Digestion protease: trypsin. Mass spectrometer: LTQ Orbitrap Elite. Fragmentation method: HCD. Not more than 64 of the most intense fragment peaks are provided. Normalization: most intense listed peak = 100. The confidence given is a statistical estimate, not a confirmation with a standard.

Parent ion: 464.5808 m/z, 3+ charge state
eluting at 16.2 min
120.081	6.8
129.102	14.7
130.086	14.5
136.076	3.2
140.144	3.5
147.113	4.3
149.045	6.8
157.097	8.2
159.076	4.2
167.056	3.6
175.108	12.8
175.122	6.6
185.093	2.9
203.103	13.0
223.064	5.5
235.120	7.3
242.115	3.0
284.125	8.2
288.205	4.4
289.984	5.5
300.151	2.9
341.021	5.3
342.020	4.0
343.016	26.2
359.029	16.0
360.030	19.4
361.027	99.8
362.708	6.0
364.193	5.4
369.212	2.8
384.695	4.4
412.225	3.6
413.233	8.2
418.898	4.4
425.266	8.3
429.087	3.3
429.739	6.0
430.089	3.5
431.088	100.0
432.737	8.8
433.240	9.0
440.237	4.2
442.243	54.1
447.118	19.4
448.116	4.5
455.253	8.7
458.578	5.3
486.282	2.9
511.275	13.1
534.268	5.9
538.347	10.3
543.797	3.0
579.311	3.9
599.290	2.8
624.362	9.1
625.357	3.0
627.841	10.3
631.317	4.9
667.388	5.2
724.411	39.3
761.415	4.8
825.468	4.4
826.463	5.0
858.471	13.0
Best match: HPADLPHLAHQR
Probability correct: 90%
Other possibilities: nothing close
Mods: none | Formula: C61H94N22O16 | Calculated mass: 1390.7218 Da | Mass error: -0.9 ppm | Bonds covered: 10 of 11 | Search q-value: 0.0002 | Order not fixed by the main ion series: H10-Q11
Annotation: 175.122 [y1], 440.237 [y3], 511.275 [y4], 624.362 [y5], 761.415 [y6], 858.471 [y7], 429.739 [y7²⁺], 486.282 [y8²⁺], 543.797 [y9²⁺], 579.311 [y10²⁺], 627.841 [y11²⁺], 418.898 [y11³⁺], 235.120 [b2], 534.268 [b5], 631.317 [b6], 384.695 [b7²⁺], 458.578 [parent-H2O³⁺]